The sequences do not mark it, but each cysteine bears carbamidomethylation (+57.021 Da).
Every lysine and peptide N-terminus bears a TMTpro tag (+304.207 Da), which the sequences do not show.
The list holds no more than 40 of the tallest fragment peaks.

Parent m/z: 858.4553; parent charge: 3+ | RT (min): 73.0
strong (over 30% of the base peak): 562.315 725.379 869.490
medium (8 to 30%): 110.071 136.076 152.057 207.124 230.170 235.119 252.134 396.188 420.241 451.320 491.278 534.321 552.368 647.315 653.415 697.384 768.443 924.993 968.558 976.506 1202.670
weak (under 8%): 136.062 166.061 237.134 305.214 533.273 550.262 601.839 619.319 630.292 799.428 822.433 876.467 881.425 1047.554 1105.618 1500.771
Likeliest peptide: DAAYPPGPPSNPHVTDTTK
Probability: 0.99
Modified residues: only the fixed ones | Molecular formula: C102[13C]14H179N25[15N]4O36 | Theoretical neutral mass: 2572.3419 Da | Bond coverage: 14 of 18 | From protein: Titin (TTN, Q8WZ42) | Location: 21595-21613 | Protein's organism: Homo sapiens | Neutral mass: 2572.344 Da
Peak identities: 725.379 is b4 | 562.315 is b3 | 869.490 is y5 | 235.119 is internal PH | 697.384 is a4 | 252.134 is internal PPG | 420.241 is b1 | 491.278 is b2 | 653.415 is y3 | 968.558 is y6 | 136.076 is Y immonium | 976.506 is b7 | 451.320 is y1 | 1202.670 is y8 | 534.321 is a3 | 207.124 is internal PH-CO | 552.368 is y2 | 396.188 is internal PPSN | 110.071 is H immonium | 924.993 is y15 2+ | 768.443 is y4 | 305.214 is cleaved tag | 799.428 is y12 2+ | 550.262 is internal PHVTD | 533.273 is internal PPGPPS | 822.433 is b5 | 1105.618 is y7 | 237.134 is internal HV | 601.839 is y8 2+ | 876.467 is y14 2+

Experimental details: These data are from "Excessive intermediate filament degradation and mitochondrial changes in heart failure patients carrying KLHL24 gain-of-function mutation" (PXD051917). Source species: Homo sapiens. Digest: trypsin. Note that the data were acquired on Orbitrap Exploris 480 with HCD fragmentation.